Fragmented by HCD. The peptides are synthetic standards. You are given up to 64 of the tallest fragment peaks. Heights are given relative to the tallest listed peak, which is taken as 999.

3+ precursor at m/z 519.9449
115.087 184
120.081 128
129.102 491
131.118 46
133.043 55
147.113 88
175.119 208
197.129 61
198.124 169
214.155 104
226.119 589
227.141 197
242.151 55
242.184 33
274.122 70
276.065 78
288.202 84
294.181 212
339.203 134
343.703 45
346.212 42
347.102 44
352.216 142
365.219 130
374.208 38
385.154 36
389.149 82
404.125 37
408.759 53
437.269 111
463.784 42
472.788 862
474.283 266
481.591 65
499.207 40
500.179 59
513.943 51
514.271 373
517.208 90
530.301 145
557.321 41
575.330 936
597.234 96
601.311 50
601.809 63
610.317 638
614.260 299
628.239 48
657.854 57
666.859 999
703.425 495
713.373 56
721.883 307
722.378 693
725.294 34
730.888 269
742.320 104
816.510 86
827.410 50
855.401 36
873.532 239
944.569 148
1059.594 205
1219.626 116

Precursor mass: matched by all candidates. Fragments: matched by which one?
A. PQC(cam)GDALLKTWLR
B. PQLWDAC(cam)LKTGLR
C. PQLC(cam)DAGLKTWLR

C: PQLC(cam)DAGLKTWLR. Matches among the b and y ions: 13 for A, 8 for B and 23 for C.

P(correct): 99%
Annotated peaks: 175.119 y(1), 288.202 y(2), 474.283 y(3), 575.330 y(4), 703.425 y(5), 352.216 y(5)++, 816.510 y(6), 408.759 y(6)++, 873.532 y(7), 437.269 y(7)++, 944.569 y(8), 472.788 y(8)++, 1059.594 y(9), 530.301 y(9)++, 1219.626 y(10), 610.317 y(10)++, 666.859 y(11)++, 730.888 y(12)++, 226.119 b(2), 339.203 b(3), 614.260 b(5), 742.320 b(7), 855.401 b(8), 557.321 y(4)-H2O, 343.703 y(5)-NH3++, 463.784 y(8)-H2O++, 601.311 y(10)-H2O++, 601.809 y(10)-NH3++, 657.854 y(11)-H2O++, 721.883 y(12)-H2O++, 722.378 y(12)-NH3++, 597.234 b(5)-NH3, 725.294 b(7)-NH3, 198.124 a(2), 827.410 a(8), 513.943 prec-H2O+++, 514.271 prec-NH3+++, 214.155 QL-CO internal, 242.151 QL internal, 242.184 LK internal, 274.122 LC(cam) internal, 276.065 C(cam)D internal, 347.102 C(cam)DA internal, 389.149 LC(cam)D internal, 404.125 C(cam)DAG internal, 517.208 QLC(cam)D internal, 133.043 imm. C(cam)